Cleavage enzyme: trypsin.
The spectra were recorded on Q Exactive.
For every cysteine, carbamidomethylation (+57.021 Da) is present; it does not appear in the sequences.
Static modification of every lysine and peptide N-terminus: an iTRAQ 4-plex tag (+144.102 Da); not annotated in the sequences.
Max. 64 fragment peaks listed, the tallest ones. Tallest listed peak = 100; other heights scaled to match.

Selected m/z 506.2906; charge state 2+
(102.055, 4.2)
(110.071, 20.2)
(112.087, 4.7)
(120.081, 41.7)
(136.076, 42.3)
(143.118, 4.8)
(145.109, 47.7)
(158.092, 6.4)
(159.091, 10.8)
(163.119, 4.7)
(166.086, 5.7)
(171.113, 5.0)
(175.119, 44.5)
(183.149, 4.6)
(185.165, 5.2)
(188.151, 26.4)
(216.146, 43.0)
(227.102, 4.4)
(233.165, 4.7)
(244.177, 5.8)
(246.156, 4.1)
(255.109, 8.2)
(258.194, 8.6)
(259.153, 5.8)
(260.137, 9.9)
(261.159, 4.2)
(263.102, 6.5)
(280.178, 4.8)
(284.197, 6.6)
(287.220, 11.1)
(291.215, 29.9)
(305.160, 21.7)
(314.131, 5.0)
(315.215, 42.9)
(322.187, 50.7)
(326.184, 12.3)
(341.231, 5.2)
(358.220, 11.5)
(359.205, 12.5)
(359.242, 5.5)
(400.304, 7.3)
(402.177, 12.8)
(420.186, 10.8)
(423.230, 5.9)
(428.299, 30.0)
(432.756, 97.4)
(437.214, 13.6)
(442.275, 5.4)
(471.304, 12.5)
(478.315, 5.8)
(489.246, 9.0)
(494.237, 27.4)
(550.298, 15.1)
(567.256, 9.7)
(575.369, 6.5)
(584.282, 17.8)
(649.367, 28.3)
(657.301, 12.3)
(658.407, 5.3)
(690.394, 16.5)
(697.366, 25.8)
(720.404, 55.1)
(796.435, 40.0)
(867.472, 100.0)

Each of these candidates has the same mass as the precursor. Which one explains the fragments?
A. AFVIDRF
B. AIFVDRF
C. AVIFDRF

C; AVIFDRF. Series b and y, matched ions: 9 for A, 7 for B and 11 for C.

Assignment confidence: secure, 99%
Fragment assignments: y1+ +F (166.086); y2+ +R (322.187); y3+ +D (437.214); y4+ +F (584.282); y5+ +I (697.366); y6+ +V (796.435); b1+ +A (216.146); b2+ +V (315.215); b3+ +I (428.299); b4+ +F (575.369); b5+ +D (690.394); y2-NH3+ (305.160); y3-NH3+ (420.186); y4-NH3+ (567.256); a1+ (188.151); a2+ (287.220); a3+ (400.304); immonium R-NH3 (112.087); immonium F (120.081); tag ion (145.109)